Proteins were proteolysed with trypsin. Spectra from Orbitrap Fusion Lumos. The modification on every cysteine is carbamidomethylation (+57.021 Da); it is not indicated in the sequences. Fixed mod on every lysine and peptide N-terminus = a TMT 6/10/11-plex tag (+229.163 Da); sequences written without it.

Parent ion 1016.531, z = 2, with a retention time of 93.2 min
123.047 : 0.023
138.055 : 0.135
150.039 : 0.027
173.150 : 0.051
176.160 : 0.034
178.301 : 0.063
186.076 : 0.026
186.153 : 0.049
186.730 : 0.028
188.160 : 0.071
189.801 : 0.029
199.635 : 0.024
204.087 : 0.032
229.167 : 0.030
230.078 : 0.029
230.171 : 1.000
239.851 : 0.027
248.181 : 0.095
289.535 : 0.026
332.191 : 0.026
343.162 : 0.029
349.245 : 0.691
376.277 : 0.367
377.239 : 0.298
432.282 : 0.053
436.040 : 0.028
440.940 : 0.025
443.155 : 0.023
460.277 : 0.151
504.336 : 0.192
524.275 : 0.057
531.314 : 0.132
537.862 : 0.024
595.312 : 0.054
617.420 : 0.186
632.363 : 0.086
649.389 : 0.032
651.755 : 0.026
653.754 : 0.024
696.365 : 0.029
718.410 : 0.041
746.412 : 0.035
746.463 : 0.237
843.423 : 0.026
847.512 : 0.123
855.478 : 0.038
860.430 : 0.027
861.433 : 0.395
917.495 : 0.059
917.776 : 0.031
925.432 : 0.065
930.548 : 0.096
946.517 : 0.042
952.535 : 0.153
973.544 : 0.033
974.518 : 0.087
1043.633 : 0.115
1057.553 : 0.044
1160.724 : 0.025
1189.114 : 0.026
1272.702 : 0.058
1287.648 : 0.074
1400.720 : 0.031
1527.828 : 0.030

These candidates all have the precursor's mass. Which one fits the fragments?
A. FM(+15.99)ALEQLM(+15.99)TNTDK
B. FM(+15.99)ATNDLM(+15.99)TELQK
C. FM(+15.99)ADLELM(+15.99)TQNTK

The answer is B. Count the b and y ions that match: 4 for A, 10 for B and 4 for C.

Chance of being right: 99%
Peaks accounted for: 230.171 -> whole tag | 343.162 -> internal-NDL | 349.245 -> a1 | 376.277 -> y1 | 377.239 -> b1 | 460.277 -> b2-CH4SO | 504.336 -> y2 | 524.275 -> b2 | 531.314 -> b3-CH4SO | 595.312 -> b3 | 617.420 -> y3 | 632.363 -> b4-CH4SO | 696.365 -> b4 | 746.463 -> y4 | 847.512 -> y5 | 861.433 -> b6-CH4SO | 925.432 -> b6 | 930.548 -> y6-CH4SO | 974.518 -> b7-CH4SO | 1043.633 -> y7-CH4SO | 1272.702 -> y9-CH4SO